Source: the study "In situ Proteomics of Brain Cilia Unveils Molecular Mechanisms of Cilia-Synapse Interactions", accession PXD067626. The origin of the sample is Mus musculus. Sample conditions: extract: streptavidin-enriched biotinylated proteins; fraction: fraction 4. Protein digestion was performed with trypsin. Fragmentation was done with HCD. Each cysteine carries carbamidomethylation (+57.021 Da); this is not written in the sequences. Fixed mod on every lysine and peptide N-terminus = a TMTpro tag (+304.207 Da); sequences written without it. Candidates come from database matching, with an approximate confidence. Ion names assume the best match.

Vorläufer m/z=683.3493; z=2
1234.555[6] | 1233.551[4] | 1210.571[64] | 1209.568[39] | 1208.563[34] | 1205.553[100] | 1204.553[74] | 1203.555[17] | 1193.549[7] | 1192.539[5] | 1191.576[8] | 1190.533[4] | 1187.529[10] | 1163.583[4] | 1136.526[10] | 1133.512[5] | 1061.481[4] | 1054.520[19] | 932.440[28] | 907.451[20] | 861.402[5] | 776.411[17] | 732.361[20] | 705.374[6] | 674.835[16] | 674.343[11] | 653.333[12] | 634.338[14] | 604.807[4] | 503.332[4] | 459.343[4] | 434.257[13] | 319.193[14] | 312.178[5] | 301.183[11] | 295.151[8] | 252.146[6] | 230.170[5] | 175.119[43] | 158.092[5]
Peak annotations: y1 +R (175.119); y2 +H (312.178); y6 (732.361); y7 +E (861.402); y8 +A (932.440); b1 +E (434.257); b3 +AE (634.338); b4 +A (705.374); b5 +A (776.411); b6 +M (907.451); b7 +F (1054.520); b8 +H (1191.576); y1-NH3 (158.092); y2-NH3 (295.151); a8 (1163.583); precursor-H2O(2+) (674.343); precursor-NH3(2+) (674.835)
First choice: EAEAAMFHR
Confidence: 99%
Elemental formula: C53[13C]7H93N15[15N]2O17S | Calculated mass: 1364.6832 Da | Intensity explained: 35% | Backbone bonds with an ion: 8 of 8